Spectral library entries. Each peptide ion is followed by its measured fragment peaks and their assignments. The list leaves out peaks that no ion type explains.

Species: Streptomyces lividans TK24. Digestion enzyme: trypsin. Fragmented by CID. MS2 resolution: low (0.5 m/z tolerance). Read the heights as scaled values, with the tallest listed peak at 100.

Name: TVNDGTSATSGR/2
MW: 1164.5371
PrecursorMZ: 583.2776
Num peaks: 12
173.16 24 a_2
201.17 20 b_2
319.42 7 y_3
420.15 10 y_4
491.43 11 y_5
679.45 13 y_7
728.38 7 b_8-H2O
736.50 43 y_8
851.55 7 y_9
947.48 16 y_10-H2O
965.58 100 y_10
966.55 2 y_10 M+1
Posterior probability: 98%

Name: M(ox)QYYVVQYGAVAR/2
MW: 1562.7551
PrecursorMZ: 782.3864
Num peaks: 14
439.44 34 b_3
473.60 9 y_5
602.37 14 b_4
636.56 32 y_6
684.42 11 b_5-NH3
764.35 100 y_7
765.24 21 y_7 M+1
800.58 18 b_6
801.68 8 b_6 M+1
863.51 54 y_8
962.70 54 y_9
1091.59 11 b_8
1125.86 36 y_10
1202.82 7 b_10-NH3
Posterior probability: 98%

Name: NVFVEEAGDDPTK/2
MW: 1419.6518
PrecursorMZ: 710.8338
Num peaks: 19
345.26 21 y_3
361.38 88 b_3
460.48 31 y_4 or b_4
572.42 21 b_5-NH3
575.49 22 y_5
589.38 33 b_5
632.29 54 y_6
701.47 33 b_6-NH3
789.59 20 b_7
829.45 33 b_8-NH3
832.32 100 y_8
833.48 20 y_8 M+1
943.44 27 b_9-H2O or y_9-H2O
961.43 100 y_9
962.39 70 y_9 M+1
1060.54 49 y_10
1061.73 28 y_10 M+1
1076.69 30 b_10
1207.56 66 y_11
Posterior probability: 99%